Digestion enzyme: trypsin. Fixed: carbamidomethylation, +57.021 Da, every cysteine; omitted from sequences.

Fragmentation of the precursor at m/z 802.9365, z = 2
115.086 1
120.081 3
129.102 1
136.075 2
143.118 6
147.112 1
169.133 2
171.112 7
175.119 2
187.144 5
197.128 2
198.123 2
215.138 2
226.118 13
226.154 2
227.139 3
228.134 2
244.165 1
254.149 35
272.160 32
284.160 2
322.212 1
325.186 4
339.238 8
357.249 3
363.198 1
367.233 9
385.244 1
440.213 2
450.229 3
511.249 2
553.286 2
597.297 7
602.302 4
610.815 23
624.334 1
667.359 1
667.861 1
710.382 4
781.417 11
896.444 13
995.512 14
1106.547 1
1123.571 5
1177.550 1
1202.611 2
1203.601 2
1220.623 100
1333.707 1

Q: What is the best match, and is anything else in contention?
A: {"GLTIPQVDAIFSSTR": 0.99}

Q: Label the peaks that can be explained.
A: 175.119: y1+, 363.198: y3+, 450.229: y4+, 597.297: y5+, 710.382: y6+, 781.417: y7+, 896.444: y8+, 995.512: y9+, 1123.571: y10+, 1220.623: y11+, 610.815: y11++, 1333.707: y12+, 667.359: y12++, 171.112: b2+, 272.160: b3+, 385.244: b4+, 440.213: y8-NH3++, 1106.547: y10-NH3+, 553.286: y10-H2O++, 1202.611: y11-H2O+, 1203.601: y11-NH3+, 602.302: y11-NH3++, 254.149: b3-H2O+, 367.233: b4-H2O+, 143.118: a2+, 244.165: a3+, 357.249: a4+, 187.144: internal LT-CO, 197.128: internal LT-H2O, 198.123: internal PQ-CO, 215.138: internal LT, 226.118: internal PQ, 228.134: internal QV, 325.186: internal PQV, 511.249: internal PQVDA, 624.334: internal PQVDAI, 120.081: imm(F), 667.861: y12++ iso1